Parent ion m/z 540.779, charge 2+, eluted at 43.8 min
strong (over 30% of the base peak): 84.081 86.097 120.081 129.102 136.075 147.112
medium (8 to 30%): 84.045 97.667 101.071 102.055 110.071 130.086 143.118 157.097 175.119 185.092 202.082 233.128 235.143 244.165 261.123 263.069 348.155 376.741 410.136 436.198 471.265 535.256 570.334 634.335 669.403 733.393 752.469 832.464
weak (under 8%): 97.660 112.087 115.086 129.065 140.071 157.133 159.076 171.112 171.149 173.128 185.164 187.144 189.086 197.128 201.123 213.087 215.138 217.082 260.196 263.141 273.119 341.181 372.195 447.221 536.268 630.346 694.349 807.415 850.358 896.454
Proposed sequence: SPYVVVNM[Oxidation]R
Assignment confidence: 99%
Chemical formula: C47H77N13O14S
Intensity explained: 33%
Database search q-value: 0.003
Precursor neutral mass: 1079.543 Da
Peptide ends: one end was not made by the enzyme
Annotation: 112.087 imm R-NH3, 136.075 imm Y, 157.097 a2, 175.119 y1, 185.092 b2, 348.155 b3, 372.195 y3-CH4SO, 436.198 y3, 447.221 b4, 471.265 y4-CH4SO, 535.256 y4, 570.334 y5-CH4SO, 634.335 y5, 669.403 y6-CH4SO, 733.393 y6, 832.464 y7-CH4SO, 896.454 y7

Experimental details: Proteolytic enzyme: trypsin. Spectra were acquired by HCD fragmentation; the instrument was Q Exactive Plus.